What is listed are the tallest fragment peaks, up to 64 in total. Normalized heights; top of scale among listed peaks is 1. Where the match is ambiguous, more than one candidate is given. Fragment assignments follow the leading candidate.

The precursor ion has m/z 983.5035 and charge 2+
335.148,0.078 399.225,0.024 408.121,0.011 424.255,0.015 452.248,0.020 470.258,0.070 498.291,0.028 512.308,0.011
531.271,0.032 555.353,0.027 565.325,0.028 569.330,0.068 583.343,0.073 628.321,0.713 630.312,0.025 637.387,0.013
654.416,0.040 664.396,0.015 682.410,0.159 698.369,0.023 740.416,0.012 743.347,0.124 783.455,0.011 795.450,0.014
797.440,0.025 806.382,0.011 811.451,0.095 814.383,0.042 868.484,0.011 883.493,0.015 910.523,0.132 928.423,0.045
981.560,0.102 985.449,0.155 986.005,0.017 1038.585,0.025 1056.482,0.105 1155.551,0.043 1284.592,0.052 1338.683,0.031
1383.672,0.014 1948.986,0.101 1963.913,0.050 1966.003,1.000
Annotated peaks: 335.148: y2 | 531.271: y4 | 628.321: y5 | 743.347: y6 | 814.383: y7 | 928.423: y8 | 985.449: y9 | 1056.482: y10 | 1155.551: y11 | 1284.592: y12 | 1383.672: y13 | 806.382: y15 2+ | 470.258: b5 | 583.343: b6 | 682.410: b7 | 811.451: b8 | 910.523: b9 | 981.560: b10 | 1038.585: b11 | 1338.683: b14 | 452.248: b5-H2O | 565.325: b6-H2O | 664.396: b7-H2O | 654.416: a7 | 783.455: a8 | 1966.003: prec | 399.225: int(LGLD)
Potential peptides:
  ALGLDLVEVAGNADPPVC[Carbamidomethyl]R (confidence 99%)
Modifications: carbamidomethylation on C18
Elemental formula: C84H140N24O28S
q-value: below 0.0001
Taxon: Akkermansia muciniphila
Precursor neutral mass: 1964.992 Da
Residues whose order the peaks leave open: A1-L4, P16-V17, C18-R19

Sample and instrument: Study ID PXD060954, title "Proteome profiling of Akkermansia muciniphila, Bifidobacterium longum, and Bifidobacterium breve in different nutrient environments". The sample was taken from Akkermansia muciniphila ATCC BAA-835. Sample conditions: strain: ATCC BAA-835; treatment: monoculture; medium: BHI base medium; material: cell pellet; time: 24 h. The digesting enzyme was trypsin. Instrument = timsTOF Pro.